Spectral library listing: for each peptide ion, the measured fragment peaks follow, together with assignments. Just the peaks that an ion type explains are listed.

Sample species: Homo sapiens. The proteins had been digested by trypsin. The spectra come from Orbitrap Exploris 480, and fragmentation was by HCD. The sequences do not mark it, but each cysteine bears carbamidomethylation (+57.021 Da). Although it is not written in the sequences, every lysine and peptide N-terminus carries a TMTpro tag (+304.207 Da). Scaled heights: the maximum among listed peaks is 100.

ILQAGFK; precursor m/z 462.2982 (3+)
120.081 85 Imm-F
172.108 1 int QA-CO
200.103 1 int QA
242.150 3 int LQ
299.697 4 y2 2+
305.214 17 intact tag
390.303 23 a1
418.298 100 b1
451.319 66 y1
503.387 4 a2
531.382 62 b2
598.388 13 y2
631.446 4 a3
655.409 16 y3
659.441 24 b3
726.446 7 y4
730.477 3 b4
770.475 2 b5-NH3
787.499 5 b5
Confidence in the match: firm, 99%

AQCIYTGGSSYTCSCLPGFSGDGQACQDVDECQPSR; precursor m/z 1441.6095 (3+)
120.081 17 Imm-F
136.076 26 Imm-Y
155.081 32 int PG
175.119 29 y1
248.070 10 int CS
262.085 11 int TC
262.151 9 y2
289.097 9 int QC
302.150 14 int PGF
342.177 19 y3-NH3
359.204 100 y3
376.251 30 b1
389.182 9 int PGFS
487.262 21 y4
504.310 30 b2
561.230 27 int PGFSGD
636.346 15 a3
647.291 39 y5
664.341 57 b3
749.430 24 a4
758.325 11 y6-H2O
776.335 72 y6
777.424 90 b4
891.362 55 y7
912.493 12 a5
940.488 76 b5
990.431 43 y8
1041.535 37 b6
1098.555 16 b7
1105.454 50 y9
1155.578 20 b8
1216.491 9 y10-NH3
1233.517 18 y10
1242.610 16 b9
1311.633 14 b10-H2O
1329.646 13 b10
1393.548 30 y11
1464.582 26 y12
1474.696 8 b11-H2O
1649.663 22 y14
1821.713 8 y16
1908.739 7 y17
Confidence in the match: firm, 99%

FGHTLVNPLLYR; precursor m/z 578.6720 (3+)
110.071 100 Imm-H
120.081 4 Imm-F
136.076 8 Imm-Y
158.092 6 y1-NH3
167.093 3 int GH-CO
175.119 23 y1
183.149 8 int PL-CO
187.144 11 int TL-CO
195.088 3 int GH
211.144 14 int PL
212.103 14 int NP
214.119 5 int VN
215.139 6 int TL
305.214 4 intact tag
321.156 10 y2-NH3
323.685 70 b3 2+
324.228 7 int PLL
331.205 4 y5 2+
338.182 6 y2
352.196 27 int HTL
365.204 81 b4-H2O 2+
374.209 51 b4 2+
421.746 8 b5-H2O 2+
424.256 3 int LVNP
424.288 5 a1
430.751 6 b5 2+
434.240 6 y3-NH3
438.272 3 int NPLL
451.266 10 y3
452.284 14 b1
509.304 78 b2
564.350 7 y4
618.368 8 a3
644.377 8 y5-NH3
646.363 12 b3
661.403 52 y5
729.399 3 b4-H2O
747.411 4 b4
758.419 6 y6-NH3
775.446 38 y6
874.514 35 y7
987.598 18 y8
1088.647 11 y9
Confidence in the match: firm, 99%

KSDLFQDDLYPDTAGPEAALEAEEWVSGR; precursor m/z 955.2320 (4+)
120.081 3 Imm-F
136.075 20 Imm-Y
155.081 12 int GP
158.092 4 y1-NH3
159.091 6 Imm-W
173.092 3 int TA
175.119 8 y1
199.107 8 int PE-CO
201.087 6 int EA
213.087 12 int PD
227.102 19 int PE
232.140 11 y2
284.123 10 int GPE
296.124 14 int PDT-H2O
298.139 16 int PEA
314.134 11 int PDT
319.172 18 y3
355.160 5 int AGPE
369.176 5 int PEAA
385.171 3 int PDTA
418.240 9 y4
442.192 5 int PDTAG
470.290 15 b3 2+
526.832 11 b4 2+
600.367 12 b5 2+
604.319 16 y5
664.396 8 b6 2+
721.909 13 b7 2+
733.362 12 y6
770.914 3 b8-NH3 2+
779.422 100 b8 2+
835.964 71 b9 2+
862.404 13 y7
908.490 3 b10-H2O 2+
917.495 51 b10 2+
933.441 26 y8
939.574 5 b3
1023.536 5 b12 2+
1044.473 5 y9-H2O
1062.483 28 y9
1109.578 3 b14 2+
1138.089 4 b15 2+
1175.567 21 y10
1246.605 18 y11
1317.642 9 y12
1543.736 6 y14
1557.838 3 b8
1600.758 6 y15
1670.922 3 b9
1833.987 3 b10
Confidence in the match: firm, 99%

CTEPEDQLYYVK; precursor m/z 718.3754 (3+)
136.076 61 Imm-Y
305.214 28 intact tag
342.129 7 int PED
451.320 91 y1
465.244 17 b1
470.188 21 int PEDQ
550.388 49 y2
566.294 13 b2
667.340 13 a3
695.335 100 b3
713.452 36 y3
876.515 16 y4
921.431 22 b5
1036.459 9 b6
1164.514 16 b7
Confidence in the match: firm, 99%